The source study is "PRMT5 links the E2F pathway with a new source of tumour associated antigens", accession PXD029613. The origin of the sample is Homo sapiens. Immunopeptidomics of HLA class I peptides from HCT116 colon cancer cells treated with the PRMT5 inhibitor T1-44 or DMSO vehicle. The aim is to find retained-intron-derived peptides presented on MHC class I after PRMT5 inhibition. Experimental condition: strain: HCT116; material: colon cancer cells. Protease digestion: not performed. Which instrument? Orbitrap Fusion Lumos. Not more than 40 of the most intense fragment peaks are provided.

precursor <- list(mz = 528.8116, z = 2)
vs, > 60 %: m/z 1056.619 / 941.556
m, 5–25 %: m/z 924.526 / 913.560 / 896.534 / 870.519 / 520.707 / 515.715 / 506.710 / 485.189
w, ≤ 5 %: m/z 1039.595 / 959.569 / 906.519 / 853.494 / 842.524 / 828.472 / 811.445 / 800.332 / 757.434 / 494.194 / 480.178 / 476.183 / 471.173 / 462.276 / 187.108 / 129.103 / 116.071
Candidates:
1. REKKTNLAP [0.90]
Molecular formula: C45H81N15O14
Monoisotopic mass: 1055.6087 Da
Mass error: -0.1 ppm
Matched intensity: 77%
Bonds covered: 3 of 8
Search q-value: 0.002
Species: Homo sapiens
Stretches of unproven order: R1-N6
Fragment assignments: y1+ at 116.071; y2+ at 187.108; b6+ at 757.434; b7+ at 870.519; b8+ at 941.556; b7-NH3+ at 853.494; b8-NH3+ at 924.526; b8-H2O++ at 462.276; a7+ at 842.524; a8+ at 913.560; parent+ at 1056.619